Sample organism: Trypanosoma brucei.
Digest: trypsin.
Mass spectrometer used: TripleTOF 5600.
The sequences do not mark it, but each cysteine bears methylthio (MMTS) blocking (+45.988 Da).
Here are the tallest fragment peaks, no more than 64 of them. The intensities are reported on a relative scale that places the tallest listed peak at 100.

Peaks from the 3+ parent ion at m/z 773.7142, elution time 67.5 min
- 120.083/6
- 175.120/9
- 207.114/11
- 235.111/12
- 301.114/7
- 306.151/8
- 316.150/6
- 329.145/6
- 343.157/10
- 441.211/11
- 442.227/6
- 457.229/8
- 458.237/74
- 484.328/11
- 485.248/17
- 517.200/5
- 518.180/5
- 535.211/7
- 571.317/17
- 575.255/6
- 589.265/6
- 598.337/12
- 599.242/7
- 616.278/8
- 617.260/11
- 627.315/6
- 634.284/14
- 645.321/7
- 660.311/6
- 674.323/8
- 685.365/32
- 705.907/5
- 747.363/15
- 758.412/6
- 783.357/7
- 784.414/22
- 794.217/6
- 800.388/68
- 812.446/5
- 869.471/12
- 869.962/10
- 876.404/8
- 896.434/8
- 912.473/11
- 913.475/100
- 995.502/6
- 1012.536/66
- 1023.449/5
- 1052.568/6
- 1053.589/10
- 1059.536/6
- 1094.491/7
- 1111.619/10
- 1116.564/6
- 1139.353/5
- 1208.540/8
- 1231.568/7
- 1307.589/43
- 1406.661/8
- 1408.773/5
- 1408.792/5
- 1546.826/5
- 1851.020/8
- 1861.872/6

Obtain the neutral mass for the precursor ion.
With 1.00728 as the proton mass, (m/z − 1.00728) × 3 = 2318.121 Da.

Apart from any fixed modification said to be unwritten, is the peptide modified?
Modified: yes (oxidation on M9).

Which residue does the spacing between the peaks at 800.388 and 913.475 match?
gap=113.087; residue=leucine or isoleucine (L/I); residue mass=113.084

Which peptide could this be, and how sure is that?
SFANDVLEM(+15.99)ANVVLDNLPADR
Confidence: firm
Alternative assignments: nothing close

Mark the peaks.
- 913.475: y8+
- 458.237: y4+
- 800.388: y7+
- 1012.536: y9+
- 1307.589: b12+
- 685.365: y6+
- 571.317: y5+
- 747.363: b7+
- 634.284: b6+
- 235.111: b2+
- 207.114: a2+
- 617.260: b6-NH3+
- 441.211: y4-NH3+
- 1111.619: y10+
- 343.157: int LDN
- 175.120: y1+
- 1406.661: b13+
- 876.404: b8+
- 896.434: y8-NH3+
- 1208.540: b11+
- 616.278: b6-H2O+
- 457.229: y8++
- 306.151: b3+
- 535.211: b5+
- 1094.491: b10+
- 301.114: int AND
- 783.357: y7-NH3+
- 329.145: int NDV
- 120.083: imm(F)
- 1861.872: b17+
- 995.502: y9-NH3+
- 442.227: int NDVL
- 1116.564: y20++
- 1023.449: b9+
- 517.200: b5-H2O+
- 518.180: b5-NH3+

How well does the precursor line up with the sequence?
Error in ppm: -0.2 (calculated m/z 773.7144).

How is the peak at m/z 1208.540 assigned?
Peak at m/z 1208.540, assigned b11+: the first 11 residues (SFANDVLEMAN), charge 1+.

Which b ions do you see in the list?
b2, b3, b5, b6, b7, b8, b9, b10, b11, b12, b13 and b17.